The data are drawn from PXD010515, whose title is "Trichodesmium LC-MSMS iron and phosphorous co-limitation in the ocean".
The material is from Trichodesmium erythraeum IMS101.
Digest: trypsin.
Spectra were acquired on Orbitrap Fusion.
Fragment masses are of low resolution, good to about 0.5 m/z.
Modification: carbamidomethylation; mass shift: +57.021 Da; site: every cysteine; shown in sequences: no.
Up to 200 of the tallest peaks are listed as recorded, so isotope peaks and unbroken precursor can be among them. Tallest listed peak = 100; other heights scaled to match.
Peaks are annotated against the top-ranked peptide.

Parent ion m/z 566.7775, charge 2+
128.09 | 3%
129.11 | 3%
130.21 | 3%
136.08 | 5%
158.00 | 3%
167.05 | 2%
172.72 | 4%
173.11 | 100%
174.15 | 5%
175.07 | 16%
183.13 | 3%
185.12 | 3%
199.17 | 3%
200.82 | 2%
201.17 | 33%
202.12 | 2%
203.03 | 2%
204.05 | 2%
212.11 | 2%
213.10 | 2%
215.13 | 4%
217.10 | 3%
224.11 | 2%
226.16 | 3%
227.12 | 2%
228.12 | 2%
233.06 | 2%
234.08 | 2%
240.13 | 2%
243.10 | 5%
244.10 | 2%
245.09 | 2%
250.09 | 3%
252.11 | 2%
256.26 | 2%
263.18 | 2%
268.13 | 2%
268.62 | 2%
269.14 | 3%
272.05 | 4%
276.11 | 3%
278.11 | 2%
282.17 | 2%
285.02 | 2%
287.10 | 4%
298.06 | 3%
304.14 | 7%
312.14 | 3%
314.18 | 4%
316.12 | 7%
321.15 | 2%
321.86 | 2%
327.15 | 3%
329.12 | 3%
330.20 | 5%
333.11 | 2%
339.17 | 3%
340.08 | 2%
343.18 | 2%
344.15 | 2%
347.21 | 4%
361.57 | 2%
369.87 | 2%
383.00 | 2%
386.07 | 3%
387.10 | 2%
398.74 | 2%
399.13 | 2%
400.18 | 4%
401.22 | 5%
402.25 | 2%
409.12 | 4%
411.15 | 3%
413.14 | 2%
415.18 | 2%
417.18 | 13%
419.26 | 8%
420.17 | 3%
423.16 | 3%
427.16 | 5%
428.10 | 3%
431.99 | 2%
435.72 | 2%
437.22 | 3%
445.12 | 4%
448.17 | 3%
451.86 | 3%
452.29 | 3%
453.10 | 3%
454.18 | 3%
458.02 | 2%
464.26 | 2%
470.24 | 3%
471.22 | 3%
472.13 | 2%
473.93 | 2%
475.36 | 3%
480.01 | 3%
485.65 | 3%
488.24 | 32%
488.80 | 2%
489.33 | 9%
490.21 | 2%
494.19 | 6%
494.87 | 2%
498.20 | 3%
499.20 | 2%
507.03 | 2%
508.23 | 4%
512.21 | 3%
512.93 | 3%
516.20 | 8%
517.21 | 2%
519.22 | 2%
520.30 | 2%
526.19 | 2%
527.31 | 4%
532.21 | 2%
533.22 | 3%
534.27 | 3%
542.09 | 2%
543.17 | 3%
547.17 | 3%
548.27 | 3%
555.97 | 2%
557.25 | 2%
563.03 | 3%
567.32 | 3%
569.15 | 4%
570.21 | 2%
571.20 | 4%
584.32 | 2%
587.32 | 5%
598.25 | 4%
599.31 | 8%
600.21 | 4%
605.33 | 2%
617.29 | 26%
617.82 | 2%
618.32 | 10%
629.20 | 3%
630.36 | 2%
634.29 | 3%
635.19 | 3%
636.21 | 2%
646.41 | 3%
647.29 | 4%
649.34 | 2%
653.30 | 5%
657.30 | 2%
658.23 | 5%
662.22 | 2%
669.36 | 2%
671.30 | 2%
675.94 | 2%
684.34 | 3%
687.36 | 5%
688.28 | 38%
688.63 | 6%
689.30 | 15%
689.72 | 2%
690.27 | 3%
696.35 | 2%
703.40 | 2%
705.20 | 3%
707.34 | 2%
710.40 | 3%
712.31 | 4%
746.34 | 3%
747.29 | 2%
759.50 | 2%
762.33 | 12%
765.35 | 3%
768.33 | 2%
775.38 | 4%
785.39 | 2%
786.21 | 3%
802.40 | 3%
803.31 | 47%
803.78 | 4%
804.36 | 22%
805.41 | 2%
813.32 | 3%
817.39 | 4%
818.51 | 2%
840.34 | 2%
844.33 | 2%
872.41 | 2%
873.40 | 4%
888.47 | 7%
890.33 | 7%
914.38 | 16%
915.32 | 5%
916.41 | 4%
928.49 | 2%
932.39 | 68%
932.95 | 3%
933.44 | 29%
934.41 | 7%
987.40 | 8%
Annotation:
175.07 → y(1)
304.14 → y(2)
417.18 → y(3)
488.24 → y(4)
617.29 → y(5)
688.28 → y(6)
803.31 → y(7)
932.39 → y(8)
201.17 → b(2)
330.20 → b(3)
445.12 → b(4)
516.20 → b(5)
599.31 → y(5)-H2O
785.39 → y(7)-H2O
914.38 → y(8)-H2O
312.14 → b(3)-H2O
427.16 → b(4)-H2O
498.20 → b(5)-H2O
173.11 → a(2)
517.21 → b(5) isotope
Suggested sequence: SLEDAEALER
Match confidence: firm
Could also be: none in contention
Monoisotopic mass: 1131.5408 Da; Intensity explained: 42%; Bond coverage: 8 of 9; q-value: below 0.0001; Species: Trichodesmium erythraeum; Observed mass: 1131.540 Da